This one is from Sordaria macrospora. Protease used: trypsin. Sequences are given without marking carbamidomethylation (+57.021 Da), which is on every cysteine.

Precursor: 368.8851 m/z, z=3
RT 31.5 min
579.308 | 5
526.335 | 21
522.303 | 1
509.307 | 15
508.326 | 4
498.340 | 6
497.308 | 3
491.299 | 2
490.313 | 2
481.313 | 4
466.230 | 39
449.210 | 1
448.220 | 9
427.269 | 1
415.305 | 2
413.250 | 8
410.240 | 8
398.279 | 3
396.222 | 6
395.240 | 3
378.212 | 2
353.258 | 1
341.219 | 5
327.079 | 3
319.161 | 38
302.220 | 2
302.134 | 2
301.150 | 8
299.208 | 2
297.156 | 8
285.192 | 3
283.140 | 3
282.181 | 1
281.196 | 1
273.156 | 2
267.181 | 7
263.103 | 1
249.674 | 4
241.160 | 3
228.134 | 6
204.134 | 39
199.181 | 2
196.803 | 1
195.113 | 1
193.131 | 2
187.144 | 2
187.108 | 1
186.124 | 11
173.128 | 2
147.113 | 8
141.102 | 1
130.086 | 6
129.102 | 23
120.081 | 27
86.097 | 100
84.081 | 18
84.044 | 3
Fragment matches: y1 +K at 147.113 | y2 +G at 204.134 | y3 +N(+0.98) at 319.161 | y4 +F at 466.230 | y5 +I at 579.308 | b2 +GK at 186.124 | b3 +V at 285.192 | b4 +Q at 413.250 | b5 +L at 526.335 | y1-H2O at 129.102 | y1-NH3 at 130.086 | y2-NH3 at 187.108 | y3-H2O at 301.150 | y3-NH3 at 302.134 | y4-H2O at 448.220 | b3-H2O at 267.181 | b4-H2O at 395.240 | b4-NH3 at 396.222 | b5-H2O at 508.326 | b5-NH3 at 509.307 | a5 at 498.340 | int VQ at 228.134 | int FN(+0.98) at 263.103 | int VQL at 341.219 | imm Q-NH3 at 84.044 | imm K-NH3 at 84.081 | imm L/I at 86.097 | imm F at 120.081
Call: GKVQLIFN(+0.98)GK
Match probability: 99%
Mass error: -0.4 ppm
Cleavages seen: 8 of 9
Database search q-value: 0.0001
Source protein: Alanine--tRNA ligase (ALA1, A0A8S8ZG11)
Residues: 642-651
Protein's organism: Sordaria macrospora
Observed mass: 1103.633 Da